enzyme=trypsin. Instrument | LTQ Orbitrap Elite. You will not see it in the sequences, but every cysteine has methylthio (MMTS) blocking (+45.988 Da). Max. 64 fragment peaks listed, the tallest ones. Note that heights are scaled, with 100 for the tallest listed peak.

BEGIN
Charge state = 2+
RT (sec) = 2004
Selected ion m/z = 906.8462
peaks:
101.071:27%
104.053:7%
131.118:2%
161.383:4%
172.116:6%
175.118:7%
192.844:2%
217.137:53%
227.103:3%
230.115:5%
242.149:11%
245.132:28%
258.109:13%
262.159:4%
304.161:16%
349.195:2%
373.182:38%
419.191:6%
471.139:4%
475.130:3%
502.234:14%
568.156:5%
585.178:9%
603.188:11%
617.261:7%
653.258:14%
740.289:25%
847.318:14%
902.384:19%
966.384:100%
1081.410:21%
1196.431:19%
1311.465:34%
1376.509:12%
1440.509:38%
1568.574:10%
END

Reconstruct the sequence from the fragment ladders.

The precursor ion at m/z 906.8462 carries charge 2+, so its neutral mass is 1811.678 Da.

y-ion ladder, read starting at the C-terminus, from H2O plus a proton (19.018):
y1 175.118: +156.100 = R
y2 304.161: +129.043 = E
y3 419.191: +115.030 = D
y5 653.258: +234.067 = a gap that could be M(+15.99) + S
y6 740.289: +87.031 = S
y8 966.384: +226.095 = a gap that could be E + P
y9 1081.410: +115.026 = D
y10 1196.431: +115.021 = D
y11 1311.465: +115.034 = D
y12 1440.509: +129.044 = E
y13 1568.574: +128.065 = Q
Whole peptide (MH+) minus the last y ion: 244.11 = a gap that could be F + P, or L/I + M

b-ion ladder, read starting at the N-terminus, from a single proton (1.007):
b2 245.132: +244.125 = a gap that could be F + P, or L/I + M
b4 502.234: +257.102 = a gap that could be A + W, or E + Q
b5 617.261: +115.027 = D
b7 847.318: +230.057 = perhaps D + D

Result: [244.125 Da]QEDDD[226.095 Da]S[234.067 Da]DER, incomplete where a mass is shown.

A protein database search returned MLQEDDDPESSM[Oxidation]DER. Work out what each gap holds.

- ML: calculated 244.125, observed 244.125
- PE: calculated 226.095, observed 226.095
- SM[Oxidation]: calculated 234.067, observed 234.067
Peptide mass: 1811.683 Da (calculated).

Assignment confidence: almost certain
Peak identities:
  175.118 y1
  304.161 y2
  419.191 y3
  653.258 y5
  740.289 y6
  966.384 y8
  1081.410 y9
  1196.431 y10
  1311.465 y11
  1440.509 y12
  1568.574 y13
  245.132 b2
  502.234 b4
  617.261 b5
  847.318 b7
  902.384 y8-CH4SO
  1376.509 b12-H2O
  217.137 a2
  227.103 PE internal
  230.115 QE-CO internal
  242.149 LQ internal
  258.109 QE internal
  475.130 EDDD internal
  101.071 Q immonium
  104.053 M immonium